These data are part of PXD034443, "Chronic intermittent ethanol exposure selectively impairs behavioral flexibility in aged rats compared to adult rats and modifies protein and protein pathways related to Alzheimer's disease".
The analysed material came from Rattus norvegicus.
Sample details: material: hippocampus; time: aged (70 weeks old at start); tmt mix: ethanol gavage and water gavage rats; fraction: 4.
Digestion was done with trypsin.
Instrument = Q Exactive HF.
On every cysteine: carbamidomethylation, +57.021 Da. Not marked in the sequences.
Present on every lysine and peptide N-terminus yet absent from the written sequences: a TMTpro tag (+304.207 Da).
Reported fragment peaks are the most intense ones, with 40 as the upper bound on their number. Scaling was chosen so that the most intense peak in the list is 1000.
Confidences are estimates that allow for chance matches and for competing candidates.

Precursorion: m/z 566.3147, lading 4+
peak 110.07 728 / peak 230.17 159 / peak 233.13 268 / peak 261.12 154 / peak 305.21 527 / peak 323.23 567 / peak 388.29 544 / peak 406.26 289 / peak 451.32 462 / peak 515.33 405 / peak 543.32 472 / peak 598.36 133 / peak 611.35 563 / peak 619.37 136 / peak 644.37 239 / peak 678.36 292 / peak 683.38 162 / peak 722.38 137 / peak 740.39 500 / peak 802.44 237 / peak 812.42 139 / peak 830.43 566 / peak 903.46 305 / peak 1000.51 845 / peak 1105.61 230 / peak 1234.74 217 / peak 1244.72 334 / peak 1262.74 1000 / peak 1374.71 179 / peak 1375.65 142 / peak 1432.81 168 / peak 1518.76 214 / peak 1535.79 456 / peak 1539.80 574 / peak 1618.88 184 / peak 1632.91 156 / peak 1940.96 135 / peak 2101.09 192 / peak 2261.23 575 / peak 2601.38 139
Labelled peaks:
- 451.32: y1+ +K
- 611.35: y2+ +C
- 740.39: y3+ +E
- 903.46: y4+ +Y
- 1000.51: y5+ +P
- 1432.81: y6+ +K
- 1618.88: y8+ +GE
- 406.26: b1+ +T
- 543.32: b2+ +H
- 644.37: b3+ +T
- 830.43: b5+ +GE
- 1262.74: b6+ +K
- 722.38: y3-H2O+
- 683.38: b4-H2O+
- 812.42: b5-H2O+
- 1244.72: b6-H2O+
- 515.33: a2+
- 802.44: a5+
- 1234.74: a6+
- 233.13: int(PY-CO)
- 261.12: int(PY)
- 619.37: int(GEK)
- 110.07: imm. H
- 305.21: cleaved tag
Best match: THTGEKPYECK (confidence 99%)
PTMs: only the fixed ones | Backbone bonds with an ion: 9 of 10 | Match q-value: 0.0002 | Precursor neutral mass: 2261.230 Da | Order not fixed by the main ion series: G4-E5